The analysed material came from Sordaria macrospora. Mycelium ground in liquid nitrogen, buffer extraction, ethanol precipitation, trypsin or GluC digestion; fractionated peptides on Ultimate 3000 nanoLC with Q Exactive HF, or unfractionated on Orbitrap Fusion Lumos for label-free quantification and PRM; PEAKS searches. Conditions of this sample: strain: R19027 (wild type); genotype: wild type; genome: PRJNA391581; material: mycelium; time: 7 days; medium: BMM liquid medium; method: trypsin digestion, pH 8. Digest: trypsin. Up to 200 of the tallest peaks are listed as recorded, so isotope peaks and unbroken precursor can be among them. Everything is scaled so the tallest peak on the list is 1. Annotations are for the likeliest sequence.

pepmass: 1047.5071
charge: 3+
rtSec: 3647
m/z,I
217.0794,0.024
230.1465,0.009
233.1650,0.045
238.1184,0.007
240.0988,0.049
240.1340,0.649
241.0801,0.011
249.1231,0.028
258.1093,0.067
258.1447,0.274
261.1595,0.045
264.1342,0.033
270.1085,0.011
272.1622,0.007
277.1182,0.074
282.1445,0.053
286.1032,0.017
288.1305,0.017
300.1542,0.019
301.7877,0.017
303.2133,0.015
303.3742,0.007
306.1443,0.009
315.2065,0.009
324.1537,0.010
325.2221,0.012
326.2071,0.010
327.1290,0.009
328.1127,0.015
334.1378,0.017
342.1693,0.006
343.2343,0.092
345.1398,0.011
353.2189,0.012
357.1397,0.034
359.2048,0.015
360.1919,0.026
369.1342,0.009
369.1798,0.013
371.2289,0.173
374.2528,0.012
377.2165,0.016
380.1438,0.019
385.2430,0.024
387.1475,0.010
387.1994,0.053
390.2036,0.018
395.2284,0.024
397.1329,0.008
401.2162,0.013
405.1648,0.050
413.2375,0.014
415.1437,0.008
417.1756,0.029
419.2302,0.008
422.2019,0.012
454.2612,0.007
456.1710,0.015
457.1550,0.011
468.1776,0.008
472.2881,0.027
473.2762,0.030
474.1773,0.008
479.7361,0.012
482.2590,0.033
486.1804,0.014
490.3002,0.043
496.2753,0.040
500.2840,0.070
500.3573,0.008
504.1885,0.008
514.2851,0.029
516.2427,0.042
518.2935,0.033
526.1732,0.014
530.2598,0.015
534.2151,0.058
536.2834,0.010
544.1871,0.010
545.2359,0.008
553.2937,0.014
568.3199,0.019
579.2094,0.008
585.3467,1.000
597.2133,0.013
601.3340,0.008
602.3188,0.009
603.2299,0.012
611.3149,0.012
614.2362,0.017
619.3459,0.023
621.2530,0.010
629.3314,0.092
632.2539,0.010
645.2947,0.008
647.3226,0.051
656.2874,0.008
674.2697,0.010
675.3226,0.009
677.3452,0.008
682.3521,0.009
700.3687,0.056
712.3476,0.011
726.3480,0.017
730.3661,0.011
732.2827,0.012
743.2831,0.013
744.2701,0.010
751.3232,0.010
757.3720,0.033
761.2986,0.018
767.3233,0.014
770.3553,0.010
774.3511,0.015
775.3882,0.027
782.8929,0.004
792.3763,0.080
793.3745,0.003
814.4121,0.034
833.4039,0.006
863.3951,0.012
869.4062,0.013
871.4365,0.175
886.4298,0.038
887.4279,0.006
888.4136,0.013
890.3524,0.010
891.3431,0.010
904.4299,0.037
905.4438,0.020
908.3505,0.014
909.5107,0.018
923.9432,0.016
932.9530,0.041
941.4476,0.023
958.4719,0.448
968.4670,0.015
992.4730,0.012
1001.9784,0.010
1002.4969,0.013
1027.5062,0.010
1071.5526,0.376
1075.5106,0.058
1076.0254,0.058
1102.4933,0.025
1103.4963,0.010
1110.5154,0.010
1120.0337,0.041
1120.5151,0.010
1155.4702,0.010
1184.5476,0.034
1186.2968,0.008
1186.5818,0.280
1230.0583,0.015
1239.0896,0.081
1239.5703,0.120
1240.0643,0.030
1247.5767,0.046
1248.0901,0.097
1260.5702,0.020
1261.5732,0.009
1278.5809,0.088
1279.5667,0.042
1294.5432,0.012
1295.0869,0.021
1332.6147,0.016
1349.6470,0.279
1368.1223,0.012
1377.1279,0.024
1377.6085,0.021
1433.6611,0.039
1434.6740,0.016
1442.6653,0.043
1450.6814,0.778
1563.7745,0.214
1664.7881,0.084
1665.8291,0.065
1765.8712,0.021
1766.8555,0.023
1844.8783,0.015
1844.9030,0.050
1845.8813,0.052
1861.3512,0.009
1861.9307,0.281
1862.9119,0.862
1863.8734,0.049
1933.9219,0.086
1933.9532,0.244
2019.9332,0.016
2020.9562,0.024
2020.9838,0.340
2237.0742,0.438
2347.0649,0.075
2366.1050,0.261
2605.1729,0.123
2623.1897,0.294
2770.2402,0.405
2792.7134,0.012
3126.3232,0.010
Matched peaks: 217.0794 is int ES; 230.1465 is a(3); 233.1650 is int IF-CO; 240.0988 is int EQ-H2O; 240.1340 is b(3)-H2O; 249.1231 is int FE-CO; 258.1093 is int EQ; 258.1447 is b(3); 261.1595 is int IF; 277.1182 is int FE; 282.1445 is int PTT-H2O; 300.1542 is int PTT; 303.2133 is y(2); 327.1290 is int NDP; 342.1693 is y(6)-NH3(2+); 343.2343 is a(4); 345.1398 is int QES; 353.2189 is b(4)-H2O; 371.2289 is b(4); 374.2528 is y(3); 380.1438 is int TYD; 387.1475 is int EQE; 390.2036 is int IFE; 413.2375 is int PTTI; 479.7361 is y(9)(2+); 490.3002 is a(5); 500.2840 is b(5)-H2O; 514.2851 is int PTTIT; 518.2935 is b(5); 534.2151 is int FEQE; 536.2834 is y(10)(2+); 568.3199 is y(5)-NH3; 585.3467 is y(5); 629.3314 is b(6)-H2O; 675.3226 is y(12)(2+); 677.3452 is int PTTITY; 682.3521 is y(6)-H2O; 700.3687 is y(6); 757.3720 is b(7)-H2O; 775.3882 is b(7); 814.4121 is y(7); 871.4365 is y(8); 886.4298 is b(8)-H2O; 887.4279 is b(8)-H2O M+1; 904.4299 is b(8); 941.4476 is y(9)-NH3; 958.4719 is y(9); 1001.9784 is y(19)-H2O(2+); 1002.4969 is y(19)-NH3(2+); 1071.5526 is y(10); 1075.5106 is y(20)(2+); 1102.4933 is b(10)-H2O; 1103.4963 is b(10)-H2O M+1; 1110.5154 is y(21)-NH3(2+); 1120.5151 is b(10); 1186.5818 is y(11); 1239.0896 is y(23)-NH3(2+); 1247.5767 is y(23)(2+); 1260.5702 is b(12)-H2O; 1261.5732 is b(12)-H2O M+1; 1278.5809 is b(12); 1332.6147 is y(12)-NH3; 1349.6470 is y(12); 1377.1279 is y(25)-NH3(2+); 1433.6611 is y(13)-NH3; 1434.6740 is y(13)-NH3 M+1; 1450.6814 is y(13); 1563.7745 is y(14); 1664.7881 is y(15); 1765.8712 is y(16); 1844.9030 is y(17)-H2O; 1845.8813 is y(17)-NH3; 1862.9119 is y(17); 1933.9532 is y(18); 2020.9838 is y(19); 2237.0742 is y(21); 2366.1050 is y(22); 2605.1729 is y(24)-H2O; 2623.1897 is y(24); 2770.2402 is y(25)
Proposed sequence: GTVIFEQESESAPTTITYDISGNDPNAKR
Est. probability: 99%
Chemical formula: C134H210N36O51
Explained intensity: 78%
Cleavages seen: 24 of 28
Observed mass: 3139.499 Da
Stretches of unproven order: G1-V3, P25-N26, K28-R29